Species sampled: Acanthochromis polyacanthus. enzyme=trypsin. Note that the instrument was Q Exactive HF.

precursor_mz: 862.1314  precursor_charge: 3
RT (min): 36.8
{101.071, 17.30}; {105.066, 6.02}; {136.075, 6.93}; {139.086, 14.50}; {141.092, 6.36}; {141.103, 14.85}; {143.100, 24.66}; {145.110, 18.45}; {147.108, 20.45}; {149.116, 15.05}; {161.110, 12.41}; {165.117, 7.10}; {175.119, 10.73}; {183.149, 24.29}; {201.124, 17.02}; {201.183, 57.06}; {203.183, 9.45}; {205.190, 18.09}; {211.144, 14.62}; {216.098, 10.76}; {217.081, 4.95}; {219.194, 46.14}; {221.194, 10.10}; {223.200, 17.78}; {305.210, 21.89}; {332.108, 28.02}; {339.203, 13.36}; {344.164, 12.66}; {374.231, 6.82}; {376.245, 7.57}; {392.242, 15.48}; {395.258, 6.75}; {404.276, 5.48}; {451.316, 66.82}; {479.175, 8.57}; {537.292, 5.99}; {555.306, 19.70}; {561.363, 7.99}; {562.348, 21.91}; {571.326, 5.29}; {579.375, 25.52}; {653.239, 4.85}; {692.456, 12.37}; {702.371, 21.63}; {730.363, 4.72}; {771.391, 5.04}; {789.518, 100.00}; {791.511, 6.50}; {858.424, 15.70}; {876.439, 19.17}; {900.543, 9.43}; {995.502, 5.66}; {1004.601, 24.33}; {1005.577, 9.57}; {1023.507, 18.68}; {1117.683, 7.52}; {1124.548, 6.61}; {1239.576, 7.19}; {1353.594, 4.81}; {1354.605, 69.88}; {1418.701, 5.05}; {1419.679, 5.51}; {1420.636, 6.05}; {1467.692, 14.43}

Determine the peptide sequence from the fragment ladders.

Precursor record: m/z 862.1314 | charge 3+ | neutral mass 2583.372 Da.

y fragments, read from the C-terminus, starting with one water and one proton (19.018):
y1 451.316: +432.298 = K(+304.21)
y2 579.375: +128.059 = Q
y3 692.456: +113.081 = L/I
y4 789.518: +97.062 = P
y6 1004.601: +215.083 = a gap (could be N + T, or Q + S, in either order)
y7 1117.683: +113.082 = L/I
From the last y ion to the whole peptide (MH+): 1466.70 = an unassigned stretch

Beginning at a proton (1.007), read the b ions from the N-terminus:
b1 392.242: +391.235 = S with the terminal +304.21
b2 555.306: +163.064 = Y
b3 702.371: +147.065 = F
b5 876.439: +174.068 = possibly S + S
b6 1023.507: +147.068 = F
b7 1124.548: +101.041 = T
b8 1239.576: +115.028 = D
b9 1354.605: +115.029 = D
b10 1467.692: +113.087 = L/I

Result: (itraq8)-SYF[gap 174.068]FTDDLL[gap 215.083]PLQK(itraq8), incomplete where a mass is shown. Leu and Ile weigh the same, so both are written L.

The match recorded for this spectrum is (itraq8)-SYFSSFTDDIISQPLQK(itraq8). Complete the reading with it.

174.068 = SS (calculated 174.064)
215.083 = SQ (calculated 215.091)
Its calculated mass is 2583.368 Da, and the precursor gives 2583.372.

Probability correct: 99%
Fragment matches:
- 101.071: immonium Q
- 136.075: immonium Y
- 183.149: int. PL-CO
- 201.124: int. IS
- 211.144: int. PL
- 216.098: int. SQ
- 217.081: int. TD
- 305.210: cleaved tag
- 332.108: int. TDD
- 339.203: int. QPL
- 392.242: b1
- 395.258: y4++
- 451.316: y1
- 479.175: int. FTDD
- 537.292: b2-H2O
- 555.306: b2
- 561.363: y2-H2O
- 562.348: y2-NH3
- 579.375: y2
- 692.456: y3
- 702.371: b3
- 771.391: b4-H2O
- 789.518: y4
- 858.424: b5-H2O
- 876.439: b5
- 900.543: y5-NH3
- 1004.601: y6
- 1023.507: b6
- 1117.683: y7
- 1124.548: b7
- 1239.576: b8
- 1354.605: b9
- 1467.692: b10